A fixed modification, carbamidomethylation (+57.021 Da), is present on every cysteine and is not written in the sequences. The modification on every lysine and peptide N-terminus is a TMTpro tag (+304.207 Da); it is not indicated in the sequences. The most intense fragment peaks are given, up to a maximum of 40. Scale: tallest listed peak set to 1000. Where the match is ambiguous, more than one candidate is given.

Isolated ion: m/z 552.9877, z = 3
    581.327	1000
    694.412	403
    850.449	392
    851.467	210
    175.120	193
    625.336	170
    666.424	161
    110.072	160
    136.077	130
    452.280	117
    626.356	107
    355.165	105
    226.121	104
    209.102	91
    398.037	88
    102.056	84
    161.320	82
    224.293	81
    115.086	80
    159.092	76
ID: FEIIPQELHAR - confident, 99%
Formula: C70[13C]7H122N18[15N]2O20; Calculated mass: 1655.9320 Da; Precursor error: +5.6 ppm; Intensity explained: 72%; Bond coverage: 6 of 10; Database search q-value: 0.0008; Protein: TOG array regulator of axonemal microtubules protein 1 (Togaram1, Q6A070); Observed mass: 1655.941 Da
Annotated peaks: {"175.120": "y1", "625.336": "y5", "850.449": "y7", "452.280": "b1", "581.327": "b2", "694.412": "b3", "666.424": "a3", "209.102": "int(HA)", "102.056": "immonium E", "110.072": "immonium H"}

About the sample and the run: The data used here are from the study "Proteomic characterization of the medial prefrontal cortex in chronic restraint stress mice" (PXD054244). The sample was taken from Mus musculus. Recorded for this sample: material: medial prefrontal cortex. Digest: trypsin. Mass spectrometer used: Orbitrap Fusion Lumos.